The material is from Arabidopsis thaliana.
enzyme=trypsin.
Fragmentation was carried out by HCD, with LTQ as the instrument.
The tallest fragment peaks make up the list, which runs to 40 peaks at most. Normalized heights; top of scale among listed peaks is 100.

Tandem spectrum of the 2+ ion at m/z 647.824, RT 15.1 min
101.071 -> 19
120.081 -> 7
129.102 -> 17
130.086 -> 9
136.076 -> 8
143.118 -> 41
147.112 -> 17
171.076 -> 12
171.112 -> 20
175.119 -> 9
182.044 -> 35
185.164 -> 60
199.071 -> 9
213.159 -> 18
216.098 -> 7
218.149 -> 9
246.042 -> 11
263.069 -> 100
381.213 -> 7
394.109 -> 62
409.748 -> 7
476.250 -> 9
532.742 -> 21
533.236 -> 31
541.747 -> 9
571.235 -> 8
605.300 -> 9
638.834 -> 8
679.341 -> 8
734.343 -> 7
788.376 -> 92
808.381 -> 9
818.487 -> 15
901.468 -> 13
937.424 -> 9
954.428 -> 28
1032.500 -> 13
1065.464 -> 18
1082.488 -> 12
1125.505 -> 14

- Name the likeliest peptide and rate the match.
  VIQGYESHSFK
Probability: 99%

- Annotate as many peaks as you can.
  immonium Q at 101.071; immonium F at 120.081; y1-H2O at 129.102; y1-NH3 at 130.086; immonium Y at 136.076; y1 at 147.112; a2 at 185.164; b2 at 213.159; y3 at 381.213; y9-H2O 2+ at 532.742; y9-NH3 2+ at 533.236; y9 2+ at 541.747; y5 at 605.300; y6 at 734.343; y8 at 954.428; y9-NH3 at 1065.464; y9 at 1082.488
Probable co-eluting peptide: AVSTEEGEQFAK (2+, m/z 648.31): b2 at 171.112; y2 at 218.149; y6 at 679.341; y7 at 808.381; y8 at 937.424; y10 at 1125.505